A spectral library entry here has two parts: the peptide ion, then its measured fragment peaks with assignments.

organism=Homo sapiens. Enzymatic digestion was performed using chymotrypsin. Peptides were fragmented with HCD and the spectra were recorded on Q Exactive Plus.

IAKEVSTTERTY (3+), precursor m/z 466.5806
101.07	8	?
102.06	15	imm(E)
110.07	17	?
115.09	7	?
120.07	7	?
120.08	11	?
129.10	89	?
130.09	7	?
132.10	7	?
136.08	20	imm(Y)
157.13	44	a2+
165.05	10	?
175.11	10	int. TT-CO
178.05	34	?
182.08	19	y1+
185.13	27	b2+
197.13	19	?
199.18	14	?
200.14	28	int. AK
201.12	7	?
203.10	8	int. TT
210.03	41	?
240.13	10	?
257.17	18	?
300.69	9	?
311.17	9	int. AKE-H2O
329.18	15	int. AKE
335.16	8	y5++
400.26	14	?
411.19	13	?
424.77	7	?
427.99	36	?
428.25	10	int. AKEV
439.23	27	y3+
442.27	13	b4+
446.00	22	?
446.27	11	?
454.57	13	?
457.24	24	?
515.29	8	?
541.33	11	b5+
550.26	7	y4-H2O+
561.30	15	?
568.27	75	y4+
589.29	14	?
607.30	15	y10++
624.81	15	?
628.37	7	b6+
642.82	22	y11++
669.32	100	y5+
680.30	7	?
690.34	15	?
706.34	12	?
730.42	17	?
734.34	9	?
747.30	9	?
770.37	40	y6+
818.34	11	?
821.38	34	?
857.40	28	y7+
920.45	8	?
956.47	18	y8+
1049.49	9	?
1085.51	26	y9+
P(correct): 99%

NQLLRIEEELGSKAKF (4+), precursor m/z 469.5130
102.06	40	imm(E)
115.05	13	?
120.08	97	imm(F)
129.10	73	?
132.08	61	?
166.09	59	y1+
167.05	15	?
181.06	10	?
184.07	13	?
200.14	17	int. KA
209.06	25	?
226.08	35	b2-NH3+
235.11	9	?
241.08	8	?
243.11	34	b2+
252.13	11	?
277.12	26	?
280.13	21	?
294.14	17	?
294.18	16	y2+
319.19	25	y6++
322.14	11	?
326.18	9	?
344.19	23	int. GSKA
356.19	9	b3+
365.22	13	y3+
375.73	41	y7++
436.50	11	?
442.24	11	?
446.24	32	?
446.49	21	?
456.50	11	?
456.74	18	?
460.75	20	?
461.00	41	?
461.25	24	?
472.29	20	?
481.26	9	?
501.28	19	?
501.61	22	?
504.77	17	y9++
507.29	100	y13+++
526.97	8	?
532.29	13	?
539.31	13	?
544.98	29	y14+++
546.27	8	?
548.31	13	?
560.29	14	y10-H2O++
565.31	10	?
580.34	13	y5+
581.99	13	?
625.40	9	?
637.37	85	y6+
641.36	15	?
657.32	15	?
677.89	13	?
734.42	8	?
743.42	10	?
750.45	16	y7+
754.44	16	?
760.42	8	?
770.40	36	?
883.48	40	?
P(correct): 99%